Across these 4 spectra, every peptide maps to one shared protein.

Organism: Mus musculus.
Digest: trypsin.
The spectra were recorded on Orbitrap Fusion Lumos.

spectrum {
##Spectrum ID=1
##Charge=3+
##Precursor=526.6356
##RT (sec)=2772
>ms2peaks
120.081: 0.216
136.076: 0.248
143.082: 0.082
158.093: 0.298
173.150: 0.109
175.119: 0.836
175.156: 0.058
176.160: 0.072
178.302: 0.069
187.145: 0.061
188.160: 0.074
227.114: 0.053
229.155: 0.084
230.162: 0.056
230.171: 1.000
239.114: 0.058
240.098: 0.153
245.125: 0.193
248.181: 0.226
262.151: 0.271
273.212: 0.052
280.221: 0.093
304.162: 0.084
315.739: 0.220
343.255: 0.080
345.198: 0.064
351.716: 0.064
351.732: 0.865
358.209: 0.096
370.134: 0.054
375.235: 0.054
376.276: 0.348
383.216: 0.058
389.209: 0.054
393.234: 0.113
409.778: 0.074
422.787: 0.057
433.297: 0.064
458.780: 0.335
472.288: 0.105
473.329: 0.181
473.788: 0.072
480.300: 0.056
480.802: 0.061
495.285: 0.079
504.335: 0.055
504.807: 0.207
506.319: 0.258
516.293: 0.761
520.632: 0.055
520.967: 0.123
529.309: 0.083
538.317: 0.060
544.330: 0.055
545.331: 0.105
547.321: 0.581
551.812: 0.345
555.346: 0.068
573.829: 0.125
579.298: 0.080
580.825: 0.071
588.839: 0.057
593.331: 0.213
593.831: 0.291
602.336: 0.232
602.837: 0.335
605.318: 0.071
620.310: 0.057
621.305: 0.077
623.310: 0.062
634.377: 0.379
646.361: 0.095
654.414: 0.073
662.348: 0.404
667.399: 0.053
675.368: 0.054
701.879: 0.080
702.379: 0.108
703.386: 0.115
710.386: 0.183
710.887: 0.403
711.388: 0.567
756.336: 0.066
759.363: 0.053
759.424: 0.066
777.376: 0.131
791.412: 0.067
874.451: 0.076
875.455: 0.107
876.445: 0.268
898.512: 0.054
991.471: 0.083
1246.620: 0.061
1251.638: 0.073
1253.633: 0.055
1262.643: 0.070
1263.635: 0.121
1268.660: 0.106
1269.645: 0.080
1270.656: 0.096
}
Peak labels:
175.119  y1
262.151  y2
375.235  y3
547.321  y5
662.348  y6
777.376  y7
876.445  y8
991.471  y9
351.732  b2++
458.780  b4++
516.293  b5++
551.812  b6++
602.336  b7++
158.093  y1-NH3
245.125  y2-NH3
358.209  y3-NH3
529.309  y5-H2O
759.363  y7-H2O
593.331  b7-H2O++
520.632  p-H2O+++
230.171  whole tag
593.831  b7-H2O++ iso1
602.837  b7++ iso1
Suggested sequence: [+229.1629]-K[+229.1629]DVDDATLSR [99%]

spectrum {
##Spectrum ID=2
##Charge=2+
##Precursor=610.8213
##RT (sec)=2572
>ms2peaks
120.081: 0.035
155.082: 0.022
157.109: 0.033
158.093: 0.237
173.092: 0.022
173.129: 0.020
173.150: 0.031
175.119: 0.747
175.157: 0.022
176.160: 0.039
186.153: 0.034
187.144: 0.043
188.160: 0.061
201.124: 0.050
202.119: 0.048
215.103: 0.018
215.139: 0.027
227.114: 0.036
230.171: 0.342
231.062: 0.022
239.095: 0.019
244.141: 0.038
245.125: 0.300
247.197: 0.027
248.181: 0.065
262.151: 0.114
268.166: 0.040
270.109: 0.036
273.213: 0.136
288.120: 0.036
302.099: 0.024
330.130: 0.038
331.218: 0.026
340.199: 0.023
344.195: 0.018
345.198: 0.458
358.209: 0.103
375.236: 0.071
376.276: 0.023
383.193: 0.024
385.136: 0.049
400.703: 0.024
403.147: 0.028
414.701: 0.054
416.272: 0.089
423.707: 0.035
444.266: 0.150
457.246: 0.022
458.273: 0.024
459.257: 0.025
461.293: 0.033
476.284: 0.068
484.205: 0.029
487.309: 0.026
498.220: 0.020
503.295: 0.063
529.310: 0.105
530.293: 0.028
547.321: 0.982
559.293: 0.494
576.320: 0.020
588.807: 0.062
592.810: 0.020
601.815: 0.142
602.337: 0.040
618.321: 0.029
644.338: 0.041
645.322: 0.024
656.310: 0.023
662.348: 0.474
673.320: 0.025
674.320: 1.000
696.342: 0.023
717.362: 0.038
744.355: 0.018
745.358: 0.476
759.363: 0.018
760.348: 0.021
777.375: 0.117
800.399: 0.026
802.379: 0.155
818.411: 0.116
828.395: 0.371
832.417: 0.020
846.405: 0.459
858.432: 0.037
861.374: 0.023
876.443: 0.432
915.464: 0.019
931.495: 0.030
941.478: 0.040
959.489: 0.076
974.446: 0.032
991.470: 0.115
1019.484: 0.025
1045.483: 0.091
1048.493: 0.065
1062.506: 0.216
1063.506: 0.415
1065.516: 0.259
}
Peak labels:
175.119  y1
262.151  y2
375.236  y3
476.284  y4
547.321  y5
662.348  y6
777.375  y7
876.443  y8
345.198  b1
444.266  b2
559.293  b3
674.320  b4
745.358  b5
846.405  b6
959.489  b7
157.109  y1-H2O
158.093  y1-NH3
244.141  y2-H2O
245.125  y2-NH3
358.209  y3-NH3
458.273  y4-H2O
459.257  y4-NH3
529.310  y5-H2O
530.293  y5-NH3
644.338  y6-H2O
645.322  y6-NH3
759.363  y7-H2O
760.348  y7-NH3
858.432  y8-H2O
656.310  b4-H2O
828.395  b6-H2O
941.478  b7-H2O
416.272  a2
717.362  a5
818.411  a6
931.495  a7
601.815  p-H2O++
155.082  AT-H2O internal
173.092  AT internal
173.129  LS-CO internal
187.144  TL-CO internal
201.124  LS internal
215.103  VD internal
215.139  TL internal
231.062  DD internal
270.109  DAT-H2O internal
288.120  DAT internal
302.099  DDA internal
330.130  VDD internal
403.147  DDAT internal
230.171  whole tag
Suggested sequence: [+229.1629]-DVDDATLSR [99%]

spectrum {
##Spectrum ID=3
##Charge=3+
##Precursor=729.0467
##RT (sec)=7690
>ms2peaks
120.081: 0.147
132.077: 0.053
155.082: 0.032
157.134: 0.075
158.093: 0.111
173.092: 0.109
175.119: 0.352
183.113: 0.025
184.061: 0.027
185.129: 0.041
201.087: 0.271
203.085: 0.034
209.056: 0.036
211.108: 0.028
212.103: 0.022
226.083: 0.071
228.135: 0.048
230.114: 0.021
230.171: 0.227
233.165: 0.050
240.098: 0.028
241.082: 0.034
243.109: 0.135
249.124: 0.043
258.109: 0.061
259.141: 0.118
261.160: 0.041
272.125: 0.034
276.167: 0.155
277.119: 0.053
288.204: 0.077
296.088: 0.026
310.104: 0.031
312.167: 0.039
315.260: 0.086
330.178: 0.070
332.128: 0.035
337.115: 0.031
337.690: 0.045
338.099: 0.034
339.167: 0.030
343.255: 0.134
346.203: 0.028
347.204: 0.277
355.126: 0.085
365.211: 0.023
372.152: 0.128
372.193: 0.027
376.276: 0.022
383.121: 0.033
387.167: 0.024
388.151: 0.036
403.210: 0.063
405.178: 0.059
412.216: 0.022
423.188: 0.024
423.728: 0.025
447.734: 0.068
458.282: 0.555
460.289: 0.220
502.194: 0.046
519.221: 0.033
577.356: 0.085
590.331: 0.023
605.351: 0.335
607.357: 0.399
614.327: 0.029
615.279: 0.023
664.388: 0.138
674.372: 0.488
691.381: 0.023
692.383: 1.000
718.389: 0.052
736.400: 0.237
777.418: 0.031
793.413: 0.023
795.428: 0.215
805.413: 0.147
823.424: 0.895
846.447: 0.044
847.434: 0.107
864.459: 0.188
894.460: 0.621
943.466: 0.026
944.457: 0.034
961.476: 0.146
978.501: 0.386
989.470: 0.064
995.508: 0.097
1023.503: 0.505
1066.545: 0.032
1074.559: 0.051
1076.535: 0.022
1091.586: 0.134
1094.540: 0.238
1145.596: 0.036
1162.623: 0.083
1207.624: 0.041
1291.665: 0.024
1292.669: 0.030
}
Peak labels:
175.119  y1
276.167  y2
347.204  y3
460.289  y4
607.357  y5
736.400  y6
864.459  y7
978.501  y8
1091.586  y9
1162.623  y10
1291.665  y11
343.255  b1
458.282  b2
605.351  b3
692.383  b4
823.424  b5
894.460  b6
1023.503  b7
1094.540  b8
1207.624  b9
158.093  y1-NH3
259.141  y2-NH3
330.178  y3-NH3
590.331  y5-NH3
718.389  y6-H2O
846.447  y7-H2O
847.434  y7-NH3
423.728  y7-H2O++
961.476  y8-NH3
1074.559  y9-NH3
1145.596  y10-NH3
674.372  b4-H2O
805.413  b5-H2O
1076.535  b8-H2O
315.260  a1
577.356  a3
664.388  a4
795.428  a5
995.508  a7
1066.545  a8
155.082  AT-H2O internal
157.134  AL-CO internal
173.092  AT internal
185.129  AL internal
201.087  AE internal
203.085  MA internal
228.135  LN internal
230.114  QE-CO internal
233.165  FL-CO internal
240.098  QE-H2O internal
243.109  NQ internal
249.124  EF-CO internal
258.109  QE internal
261.160  FL internal
272.125  AEA internal
277.119  EF internal
332.128  MAE internal
372.152  NQE internal
387.167  QEF-H2O internal
405.178  QEF internal
519.221  NQEF internal
120.081  Imm-F
230.171  whole tag
1292.669  y11 iso1
Suggested sequence: [+229.1629]-LDFSMAEALNQEFLATR [99%]

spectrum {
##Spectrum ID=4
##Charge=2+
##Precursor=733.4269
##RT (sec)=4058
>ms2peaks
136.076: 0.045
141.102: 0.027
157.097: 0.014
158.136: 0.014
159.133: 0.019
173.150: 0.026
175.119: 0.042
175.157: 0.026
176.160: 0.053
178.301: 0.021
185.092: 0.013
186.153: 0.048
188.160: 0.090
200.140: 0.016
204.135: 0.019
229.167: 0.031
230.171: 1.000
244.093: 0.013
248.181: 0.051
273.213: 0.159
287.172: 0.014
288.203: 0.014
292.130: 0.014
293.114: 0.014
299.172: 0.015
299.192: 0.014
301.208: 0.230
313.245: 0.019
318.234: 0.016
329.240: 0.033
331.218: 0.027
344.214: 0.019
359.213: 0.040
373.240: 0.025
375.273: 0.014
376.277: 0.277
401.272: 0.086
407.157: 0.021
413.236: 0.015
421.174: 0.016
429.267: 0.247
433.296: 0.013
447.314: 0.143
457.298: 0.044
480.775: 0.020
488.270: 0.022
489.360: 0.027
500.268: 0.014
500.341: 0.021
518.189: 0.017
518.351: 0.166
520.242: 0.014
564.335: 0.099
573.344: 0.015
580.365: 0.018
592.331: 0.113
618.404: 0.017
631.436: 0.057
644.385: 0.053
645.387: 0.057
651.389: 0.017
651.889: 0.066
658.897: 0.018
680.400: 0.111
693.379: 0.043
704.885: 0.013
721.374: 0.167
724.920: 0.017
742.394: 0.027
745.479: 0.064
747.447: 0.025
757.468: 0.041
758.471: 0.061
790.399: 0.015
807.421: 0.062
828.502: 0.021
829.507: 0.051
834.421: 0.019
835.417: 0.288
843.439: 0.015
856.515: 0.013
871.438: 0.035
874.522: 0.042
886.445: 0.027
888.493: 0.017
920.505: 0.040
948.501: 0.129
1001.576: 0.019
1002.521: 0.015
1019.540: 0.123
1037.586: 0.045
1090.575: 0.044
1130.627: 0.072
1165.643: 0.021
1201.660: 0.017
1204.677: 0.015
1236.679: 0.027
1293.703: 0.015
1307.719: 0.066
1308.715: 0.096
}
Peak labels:
376.277  y1
447.314  y2
518.351  y3
631.436  y4
745.479  y5
373.240  y5++
874.522  y6
1037.586  y7
1165.643  y8
301.208  b1
429.267  b2
592.331  b3
721.374  b4
835.417  b5
948.501  b6
1019.540  b7
1090.575  b8
500.341  y3-H2O
856.515  y6-H2O
1002.521  b7-NH3
273.213  a1
401.272  a2
564.335  a3
693.379  a4
807.421  a5
920.505  a6
244.093  EN internal
292.130  QY internal
293.114  YE internal
299.172  NIA internal
407.157  YEN internal
421.174  QYE internal
520.242  YENI internal
136.076  Imm-Y
230.171  whole tag
Suggested sequence: [+229.1629]-AQYENIAAK[+229.1629] [99%]

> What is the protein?
Peripherin (Prph, P15331).

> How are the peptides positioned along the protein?
LDFSMAEALNQEFLATR (82-98), KDVDDATLSR (206-215), DVDDATLSR (207-215), AQYENIAAK (274-282).

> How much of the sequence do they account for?
36/475 residues (8%).